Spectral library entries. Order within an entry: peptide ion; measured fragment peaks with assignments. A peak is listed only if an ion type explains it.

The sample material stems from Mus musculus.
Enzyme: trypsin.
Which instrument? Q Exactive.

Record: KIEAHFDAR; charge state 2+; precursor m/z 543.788
175.119	8	y1
209.103	6	AH internal
229.129	4	y2-NH3
246.156	100	y2
323.158	6	y5²⁺
338.145	5	EAH internal
508.251	10	y4
645.307	32	y5
716.345	44	y6
827.380	10	y7-H2O
841.419	23	b7
845.389	87	y7
958.467	35	y8
Estimated confidence: 0.99

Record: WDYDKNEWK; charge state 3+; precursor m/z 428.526
130.086	20	y1-NH3
136.076	33	imm. Y
147.113	24	y1
159.092	100	imm. W
316.166	7	y2-NH3
333.192	37	y2
352.689	2	y5²⁺
410.203	8	y6²⁺
430.172	8	NEW internal
444.224	15	y3-H2O
462.234	6	y3
487.214	6	DKNE internal
491.736	8	y7²⁺
521.236	2	YDKN internal
540.737	2	y8-NH3²⁺
549.250	9	y8²⁺
559.252	7	y4-NH3
576.278	26	y4
704.373	12	y5
819.399	24	y6
Estimated confidence: 0.99